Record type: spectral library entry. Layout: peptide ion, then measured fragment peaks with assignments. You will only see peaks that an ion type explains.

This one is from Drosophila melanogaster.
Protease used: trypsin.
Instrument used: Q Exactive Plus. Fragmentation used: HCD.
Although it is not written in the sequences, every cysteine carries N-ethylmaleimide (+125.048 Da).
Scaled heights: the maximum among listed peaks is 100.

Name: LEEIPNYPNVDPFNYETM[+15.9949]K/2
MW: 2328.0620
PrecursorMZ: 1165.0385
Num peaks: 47
183.149 3 int. IP-CO
211.144 4 int. IP
212.103 34 int. PN
215.139 21 a2+
243.134 48 b2+
259.093 5 int. EE
294.148 3 y2+
344.182 3 a3+
354.167 4 b3-H2O+
372.177 100 b3+
375.167 42 int. PNY
395.195 11 y3+
426.199 6 int. PNVD
457.266 14 a4+
485.262 16 b4+
488.251 6 int. IPNY
524.239 5 y4+
679.332 3 b6-NH3+
685.331 11 int. PNYPNV
687.303 5 y5+
696.356 3 b6+
735.832 7 y12++
817.365 10 y13++
831.424 5 a7+
842.394 3 b7-NH3+
843.395 4 b7-NH3+ iso1
859.421 18 b7+
890.914 13 y15-CH4SO++
914.399 7 y15-NH3++
922.912 63 y15++
979.452 6 y16++
979.954 9 y16++ iso1
981.467 21 y8-CH4SO+
1045.466 67 y8+
1096.498 6 y9-CH4SO+
1160.493 20 y9+
1259.564 3 y10+
1373.606 4 y11+
1406.660 29 y12-CH4SO+
1452.647 6 y12-H2O+
1470.657 89 y12+
1569.723 4 y13-CH4SO+
1633.723 11 y13+
1747.764 4 y14+
1780.818 22 y15-CH4SO+
1827.803 7 y15-NH3+
1844.819 48 y15+
Chance of being right: 99%

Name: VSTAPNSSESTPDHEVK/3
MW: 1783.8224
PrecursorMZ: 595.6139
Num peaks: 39
129.103 9 y1-H2O+
130.087 2 y1-NH3+
145.097 4 int. TA-CO
147.113 6 y1+
155.081 4 int. TA-H2O
159.113 17 a2+
169.097 2 b2-H2O+
173.092 4 int. TA
187.108 19 b2+
212.103 10 int. PN
246.181 9 y2+
267.109 2 int. HE
270.145 13 b3-H2O+
288.156 4 b3+
299.135 4 int. PNS
341.182 6 b4-H2O+
362.685 5 y6++
479.189 4 int. PDHE
499.898 3 y14+++
512.284 8 y4+
515.211 4 int. PNSSE
665.300 4 y12++
704.820 9 y13-H2O++
705.317 11 y13-NH3++
713.826 100 y13++
724.363 28 y6+
740.837 3 y14-NH3++
749.344 14 y14++
799.867 8 y15++
825.413 6 y7+
834.378 3 y16-H2O++
843.384 12 y16++
912.442 14 y8+
1041.485 5 y9+
1128.515 8 y10+
1197.535 2 y11-H2O+
1215.552 8 y11+
1329.586 4 y12+
1426.644 4 y13+
Chance of being right: 99%

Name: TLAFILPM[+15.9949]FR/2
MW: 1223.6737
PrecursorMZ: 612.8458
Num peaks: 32
86.097 100 immonium L/I
120.081 50 immonium F
157.134 8 int. LA-CO
175.119 13 y1+
185.129 6 int. LA
187.144 81 a2+
191.118 9 int. AF-CO
197.128 4 b2-H2O+
199.181 13 int. IL-CO
215.139 65 b2+
219.113 11 int. AF
227.176 5 int. IL
233.165 10 int. FI-CO
261.160 6 int. FI
268.165 4 b3-H2O+
286.176 38 b3+
332.197 10 int. LAF
405.250 7 a4+
415.234 6 b4-H2O+
433.245 9 b4+
502.278 11 y4-CH4SO+
528.318 5 b5-H2O+
546.328 4 b5+
566.276 39 y4+
615.364 11 y5-CH4SO+
679.360 31 y5+
728.445 13 y6-CH4SO+
792.444 27 y6+
875.514 13 y7-CH4SO+
939.512 19 y7+
946.551 22 y8-CH4SO+
1010.549 30 y8+
Chance of being right: 99%

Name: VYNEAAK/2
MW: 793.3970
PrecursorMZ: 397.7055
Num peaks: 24
72.082 100 immonium V
84.045 2 immonium E-H2O
84.081 8 immonium K-NH3
87.056 2 immonium N
102.055 2 immonium E
129.102 9 y1-H2O+
130.086 3 y1-NH3+
136.076 38 immonium Y
147.113 6 y1+
218.150 7 y2+
235.144 38 a2+
244.093 4 int. NE
263.139 7 b2+
278.114 2 int. YN
289.187 6 y3+
315.130 6 int. NEA
386.168 3 int. NEAA
407.155 1 int. YNE
418.230 3 y4+
478.195 1 int. YNEA
515.247 3 y5-NH3+
532.273 34 y5+
678.312 1 y6-NH3+
695.336 28 y6+
Chance of being right: 99%